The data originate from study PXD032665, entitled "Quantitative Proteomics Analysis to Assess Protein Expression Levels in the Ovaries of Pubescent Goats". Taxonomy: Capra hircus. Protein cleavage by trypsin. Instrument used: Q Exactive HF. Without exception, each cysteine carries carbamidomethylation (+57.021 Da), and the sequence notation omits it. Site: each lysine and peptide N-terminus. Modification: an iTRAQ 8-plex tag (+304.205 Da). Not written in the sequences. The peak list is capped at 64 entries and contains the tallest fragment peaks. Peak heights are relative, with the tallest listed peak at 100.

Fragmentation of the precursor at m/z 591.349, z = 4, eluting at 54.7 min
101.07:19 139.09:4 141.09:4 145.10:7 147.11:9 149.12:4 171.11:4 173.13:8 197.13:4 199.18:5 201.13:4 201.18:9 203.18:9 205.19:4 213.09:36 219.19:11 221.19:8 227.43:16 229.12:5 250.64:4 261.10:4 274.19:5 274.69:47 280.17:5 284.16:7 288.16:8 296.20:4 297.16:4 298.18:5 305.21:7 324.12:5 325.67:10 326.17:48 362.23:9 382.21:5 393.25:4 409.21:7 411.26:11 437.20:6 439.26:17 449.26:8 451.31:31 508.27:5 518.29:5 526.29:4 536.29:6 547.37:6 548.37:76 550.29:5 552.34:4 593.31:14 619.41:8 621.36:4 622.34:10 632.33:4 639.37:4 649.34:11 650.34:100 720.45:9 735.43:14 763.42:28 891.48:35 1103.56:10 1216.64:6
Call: GSSGGIQPDLLISLTAPK
Est. probability: 0.99
Explained intensity: 67%
Bonds covered: 13 of 17
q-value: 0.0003
Measured neutral mass: 2361.367 Da
Peak annotations:
101.07 19 Imm-Q
139.09 4 ?
141.09 4 ?
145.10 7 ?
147.11 9 ?
149.12 4 ?
171.11 4 GI internal
173.13 8 ?
197.13 4 ?
199.18 5 ?
201.13 4 ?
201.18 9 ?
203.18 9 ?
205.19 4 ?
213.09 36 PD internal
219.19 11 ?
221.19 8 ?
227.43 16 ?
229.12 5 ?
250.64 4 ?
261.10 4 ?
274.19 5 ?
274.69 47 y2++
280.17 5 ?
284.16 7 ?
288.16 8 ?
296.20 4 ?
297.16 4 ?
298.18 5 ?
305.21 7 cleaved tag
324.12 5 ?
325.67 10 ?
326.17 48 PDL internal
362.23 9 b1
382.21 5 ?
393.25 4 ?
409.21 7 ?
411.26 11 ?
437.20 6 ?
439.26 17 ?
449.26 8 b2
451.31 31 y1
508.27 5 ?
518.29 5 b3-H2O
526.29 4 ?
536.29 6 b3
547.37 6 ?
548.37 76 y2
550.29 5 ?
552.34 4 ?
593.31 14 b4
619.41 8 y3
621.36 4 ?
622.34 10 a5
632.33 4 b5-H2O
639.37 4 PDLLIS internal
649.34 11 ?
650.34 100 b5
720.45 9 y4
735.43 14 a6
763.42 28 b6
891.48 35 b7
1103.56 10 b9
1216.64 6 b10